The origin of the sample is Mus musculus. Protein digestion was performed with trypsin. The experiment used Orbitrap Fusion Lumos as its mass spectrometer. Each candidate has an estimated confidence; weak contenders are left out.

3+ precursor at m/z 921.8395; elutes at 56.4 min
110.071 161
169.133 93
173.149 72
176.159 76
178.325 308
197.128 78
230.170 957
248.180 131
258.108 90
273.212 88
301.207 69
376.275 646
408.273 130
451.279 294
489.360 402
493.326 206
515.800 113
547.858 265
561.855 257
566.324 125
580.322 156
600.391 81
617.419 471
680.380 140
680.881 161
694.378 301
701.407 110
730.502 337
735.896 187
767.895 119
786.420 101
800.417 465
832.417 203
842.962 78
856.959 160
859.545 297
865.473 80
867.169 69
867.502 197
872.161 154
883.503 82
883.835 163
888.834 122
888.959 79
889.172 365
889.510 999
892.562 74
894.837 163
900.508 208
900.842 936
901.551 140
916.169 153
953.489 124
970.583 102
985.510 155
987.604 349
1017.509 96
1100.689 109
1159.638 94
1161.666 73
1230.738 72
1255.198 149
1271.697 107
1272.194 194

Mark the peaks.
376.275 [y(1) +K[+229.1629]] | 489.360 [y(2) +L] | 617.419 [y(3) +Q] | 730.502 [y(4) +I] | 859.545 [y(5) +E] | 987.604 [y(6) +Q] | 1100.689 [y(7) +I] | 301.207 [b(1) +[+229.1629]-A] | 901.551 [b(4) +QK[+229.1629]D] | 451.279 [b(4)++] | 515.800 [b(5)++ +E] | 1159.638 [b(6) +E] | 580.322 [b(6)++] | 694.378 [b(7)++ +K[+100.0160]] | 767.895 [b(8)++ +M[+15.9949]] | 832.417 [b(9)++ +E] | 888.959 [b(10)++ +I] | 1017.509 [b(12)++ +QE] | 600.391 [y(3)-NH3] | 970.583 [y(6)-NH3] | 680.380 [y(9)-NH3++] | 273.212 [a(1)] | 900.508 [p-CH4SO+++] | 916.169 [p-NH3+++] | 230.170 [whole tag] | 680.881 [y(9)-NH3++ 13C]

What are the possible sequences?
[+229.1629]-AQK[+229.1629]DEEK[+100.0160]M[+15.9949]EIQEIQLK[+229.1629], very likely

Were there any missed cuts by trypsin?
1, on the C-terminal side of K3.

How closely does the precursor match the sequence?
Referenced to the computed m/z of 921.8400, the error is -0.5 ppm.

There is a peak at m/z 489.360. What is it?
The identity of the m/z 489.360 peak is y(2): the last 2 residues (LK), charge 1+.

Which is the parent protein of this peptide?
Tropomyosin alpha-1 chain (Tpm1, P58771), residues 134 to 149.